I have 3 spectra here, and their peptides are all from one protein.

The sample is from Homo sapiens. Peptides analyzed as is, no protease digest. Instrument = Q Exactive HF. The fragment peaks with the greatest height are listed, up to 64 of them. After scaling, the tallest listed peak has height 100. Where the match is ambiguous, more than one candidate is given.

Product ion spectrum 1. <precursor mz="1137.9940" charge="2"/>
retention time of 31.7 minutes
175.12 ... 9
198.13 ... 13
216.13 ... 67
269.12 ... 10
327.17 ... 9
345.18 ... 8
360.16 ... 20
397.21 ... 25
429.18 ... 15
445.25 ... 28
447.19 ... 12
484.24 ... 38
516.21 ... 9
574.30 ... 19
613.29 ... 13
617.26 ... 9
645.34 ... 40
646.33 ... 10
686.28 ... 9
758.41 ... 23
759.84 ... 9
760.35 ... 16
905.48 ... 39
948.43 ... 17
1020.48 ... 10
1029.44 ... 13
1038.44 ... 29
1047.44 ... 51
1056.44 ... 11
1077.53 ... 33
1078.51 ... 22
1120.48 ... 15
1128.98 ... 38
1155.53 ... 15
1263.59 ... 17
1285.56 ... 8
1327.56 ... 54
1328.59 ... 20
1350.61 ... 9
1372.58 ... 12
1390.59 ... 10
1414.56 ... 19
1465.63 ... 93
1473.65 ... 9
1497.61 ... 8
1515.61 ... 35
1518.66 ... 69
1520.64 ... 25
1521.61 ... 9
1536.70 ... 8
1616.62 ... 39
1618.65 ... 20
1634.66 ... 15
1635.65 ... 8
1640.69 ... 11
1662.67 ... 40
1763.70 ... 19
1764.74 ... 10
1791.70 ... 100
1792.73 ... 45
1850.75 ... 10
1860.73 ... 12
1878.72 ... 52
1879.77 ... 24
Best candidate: [-17.0265]-QFTSSTSYNRGDSTFESKSY, 99%
Assigned peaks: 269.12 is y2; 397.21 is y3; 484.24 is y4; 613.29 is y5; 760.35 is y6; 948.43 is y8; 1120.48 is y10; 1640.69 is y14; 360.16 is b3; 447.19 is b4; 1327.56 is b12; 1414.56 is b13; 1515.61 is b14; 1047.44 is b19^2+; 429.18 is b4-H2O; 516.21 is b5-H2O; 617.26 is b6-H2O; 1497.61 is b14-H2O; 1860.73 is b17-H2O; 1038.44 is b19-H2O^2+; 1128.98 is parent-H2O^2+; 327.17 is internal ESK-H2O; 345.18 is internal ESK

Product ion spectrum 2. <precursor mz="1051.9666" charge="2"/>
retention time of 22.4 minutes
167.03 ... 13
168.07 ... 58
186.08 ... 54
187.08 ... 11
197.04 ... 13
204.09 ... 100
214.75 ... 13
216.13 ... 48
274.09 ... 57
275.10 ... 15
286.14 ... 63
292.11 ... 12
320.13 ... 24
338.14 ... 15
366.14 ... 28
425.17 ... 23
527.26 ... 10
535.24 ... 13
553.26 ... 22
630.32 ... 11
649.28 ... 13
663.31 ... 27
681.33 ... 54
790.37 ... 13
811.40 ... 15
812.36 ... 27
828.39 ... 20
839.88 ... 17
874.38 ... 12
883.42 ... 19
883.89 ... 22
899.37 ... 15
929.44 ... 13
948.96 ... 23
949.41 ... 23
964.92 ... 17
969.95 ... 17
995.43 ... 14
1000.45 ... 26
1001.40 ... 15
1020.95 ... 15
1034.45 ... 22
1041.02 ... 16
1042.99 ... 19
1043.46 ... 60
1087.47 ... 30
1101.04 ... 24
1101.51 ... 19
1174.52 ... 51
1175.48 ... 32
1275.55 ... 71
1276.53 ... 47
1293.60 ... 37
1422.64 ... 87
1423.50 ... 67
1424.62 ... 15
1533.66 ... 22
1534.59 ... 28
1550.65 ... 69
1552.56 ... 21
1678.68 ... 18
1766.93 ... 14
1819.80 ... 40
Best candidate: SSYSKQFTSSTSYNRGDST, 99%
Assigned peaks: 535.24 is y5; 649.28 is y6; 812.36 is y7; 899.37 is y8; 1000.45 is y9; 1087.47 is y10; 1275.55 is y12; 1550.65 is y14; 839.88 is y15^2+; 883.42 is y16^2+; 964.92 is y17^2+; 425.17 is b4; 553.26 is b5; 681.33 is b6; 828.39 is b7; 929.44 is b8; 1533.66 is y14-NH3; 320.13 is b3-H2O; 663.31 is b6-H2O; 1043.46 is parent-NH3^2+

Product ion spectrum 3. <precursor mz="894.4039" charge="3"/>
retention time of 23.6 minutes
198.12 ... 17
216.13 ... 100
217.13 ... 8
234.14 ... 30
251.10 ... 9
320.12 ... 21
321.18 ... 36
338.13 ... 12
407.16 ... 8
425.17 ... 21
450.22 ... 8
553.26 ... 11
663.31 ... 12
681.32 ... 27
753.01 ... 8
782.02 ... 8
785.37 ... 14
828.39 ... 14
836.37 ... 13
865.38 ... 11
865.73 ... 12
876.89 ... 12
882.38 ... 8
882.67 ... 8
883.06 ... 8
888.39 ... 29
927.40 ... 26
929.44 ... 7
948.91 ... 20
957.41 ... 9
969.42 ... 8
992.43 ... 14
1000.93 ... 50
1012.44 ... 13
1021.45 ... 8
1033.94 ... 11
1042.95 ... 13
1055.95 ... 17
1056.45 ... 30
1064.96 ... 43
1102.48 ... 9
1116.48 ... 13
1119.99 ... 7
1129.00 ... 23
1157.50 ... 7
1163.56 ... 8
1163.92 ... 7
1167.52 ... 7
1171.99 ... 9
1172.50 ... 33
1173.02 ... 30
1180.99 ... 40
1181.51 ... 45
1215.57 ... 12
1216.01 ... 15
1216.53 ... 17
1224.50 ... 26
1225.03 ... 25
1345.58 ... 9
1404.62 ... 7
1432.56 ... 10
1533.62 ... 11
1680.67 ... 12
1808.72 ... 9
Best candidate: SSYSKQFTSSTSYNRGDSTFESKS, 99%
Assigned peaks: 234.14 is y2; 321.18 is y3; 450.22 is y4; 785.37 is y7; 957.41 is y9; 876.89 is y16^2+; 927.40 is y17^2+; 1000.93 is y18^2+; 1064.96 is y19^2+; 782.02 is y21^3+; 338.13 is b3; 425.17 is b4; 553.26 is b5; 681.32 is b6; 828.39 is b7; 929.44 is b8; 948.91 is b17^2+; 992.43 is b18^2+; 1042.95 is b19^2+; 1116.48 is b20^2+; 216.13 is y2-H2O; 882.38 is y8-H2O; 1055.95 is y19-H2O^2+; 1056.45 is y19-NH3^2+; 320.12 is b3-H2O; 407.16 is b4-H2O; 663.31 is b6-H2O; 1033.94 is b19-H2O^2+; 1171.99 is b21-H2O^2+; 1172.50 is b21-NH3^2+; 1216.01 is b22-NH3^2+; 888.39 is parent-H2O^3+; 251.10 is internal SY

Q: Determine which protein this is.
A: Fibrinogen alpha chain (FGA, P02671).

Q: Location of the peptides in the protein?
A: SSYSKQFTSSTSYNRGDST (577-595), SSYSKQFTSSTSYNRGDSTFESKS (577-600), QFTSSTSYNRGDSTFESKSY (582-601).

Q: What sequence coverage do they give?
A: 25 of 866 residues; coverage 3%.